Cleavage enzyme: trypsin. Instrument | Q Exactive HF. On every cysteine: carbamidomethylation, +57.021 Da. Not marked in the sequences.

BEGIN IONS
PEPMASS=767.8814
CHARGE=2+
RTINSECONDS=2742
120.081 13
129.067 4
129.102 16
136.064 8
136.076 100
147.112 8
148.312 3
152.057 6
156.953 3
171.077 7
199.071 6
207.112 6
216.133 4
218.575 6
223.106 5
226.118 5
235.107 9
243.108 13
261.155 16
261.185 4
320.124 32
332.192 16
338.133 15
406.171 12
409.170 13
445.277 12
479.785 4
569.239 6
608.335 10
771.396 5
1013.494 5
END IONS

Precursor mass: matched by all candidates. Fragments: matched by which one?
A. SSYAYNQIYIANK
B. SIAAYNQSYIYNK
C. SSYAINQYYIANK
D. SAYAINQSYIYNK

Choice C, SSYAINQYYIANK. A count of matched b and y ions gives 7 for A, 2 for B, 9 for C and 2 for D.

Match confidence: 99%
Ions assigned: 147.112 is y1 +K | 261.155 is y2 +N | 332.192 is y3 +A | 445.277 is y4 +I | 608.335 is y5 +Y | 771.396 is y6 +Y | 1013.494 is y8 +NQ | 338.133 is b3 +SSY | 409.170 is b4 +A | 129.102 is y1-H2O | 320.124 is b3-H2O | 207.112 is int YA-CO | 235.107 is int YA | 243.108 is int NQ | 406.171 is int NQY | 136.076 is imm(Y)